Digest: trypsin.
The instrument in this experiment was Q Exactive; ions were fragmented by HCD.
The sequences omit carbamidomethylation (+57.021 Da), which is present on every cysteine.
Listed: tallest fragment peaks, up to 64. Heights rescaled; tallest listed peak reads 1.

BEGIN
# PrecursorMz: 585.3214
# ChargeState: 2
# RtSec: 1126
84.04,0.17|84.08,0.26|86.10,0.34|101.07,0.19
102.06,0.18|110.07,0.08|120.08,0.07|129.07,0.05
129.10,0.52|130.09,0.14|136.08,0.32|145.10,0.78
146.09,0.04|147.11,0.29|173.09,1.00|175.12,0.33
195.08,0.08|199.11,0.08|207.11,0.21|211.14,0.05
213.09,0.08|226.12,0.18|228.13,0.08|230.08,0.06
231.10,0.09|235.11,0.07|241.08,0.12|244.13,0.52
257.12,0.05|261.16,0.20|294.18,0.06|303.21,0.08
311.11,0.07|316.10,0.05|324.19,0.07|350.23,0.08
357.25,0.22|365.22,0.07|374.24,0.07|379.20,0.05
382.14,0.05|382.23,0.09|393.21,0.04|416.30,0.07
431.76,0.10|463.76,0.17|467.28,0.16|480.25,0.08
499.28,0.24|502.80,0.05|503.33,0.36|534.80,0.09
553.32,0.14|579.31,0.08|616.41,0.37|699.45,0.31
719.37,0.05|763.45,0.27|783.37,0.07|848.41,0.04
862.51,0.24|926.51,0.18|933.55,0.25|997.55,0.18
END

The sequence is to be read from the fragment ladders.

The precursor, m/z 585.3214 with charge state 2+, has neutral mass 1168.628 Da.

y ions in order from the C-terminus, measured from water plus a proton (19.018):
y1 175.12: +156.10 = R
y2 303.21: +128.09 = K
y3 416.30: +113.09 = L/I
y4 503.33: +87.03 = S
y5 616.41: +113.08 = L/I
y6 763.45: +147.04 = M(+15.99)
y7 926.51: +163.06 = Y
y8 997.55: +71.04 = A
From the last y ion to the whole peptide (MH+): 172.09 = a gap that could be A + T

Here is the b series, read from the N-terminus and starting from a proton (1.007):
b2 173.09: +172.08 = a gap that could be A + T
b3 244.13: +71.04 = A

Putting the steps together: {172.08}AYM(+15.99)LSLKR. This is not a full sequence. L stands for leucine or isoleucine, which have the same mass.

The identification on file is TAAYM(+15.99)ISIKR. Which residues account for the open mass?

TA accounts for the 172.08 gap (calc. 172.085).
Whole peptide: calculated 1168.627 Da, measured 1168.628.

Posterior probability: 99%
Fragment ions: 173.09 b2+; 145.10 a2+; 244.13 b3+; 616.41 y5+; 503.33 y4+; 86.10 imm(L/I); 175.12 y1+; 136.08 imm(Y); 699.45 y6-CH4SO+; 763.45 y6+; 84.08 imm(K-NH3); 933.55 y8-CH4SO+; 499.28 y8++; 862.51 y7-CH4SO+; 207.11 internal-AY-CO; 226.12 b3-H2O+; 997.55 y8+; 926.51 y7+; 463.76 y7++; 467.28 y8-CH4SO++; 553.32 parent-CH4SO++; 431.76 y7-CH4SO++; 382.23 y6++; 534.80 y9++; 303.21 y2+; 350.23 y6-CH4SO++; 416.30 y3+; 235.11 internal-AY; 311.11 internal-YM(+15.99); 382.14 internal-AYM(+15.99); 502.80 y9-CH4SO++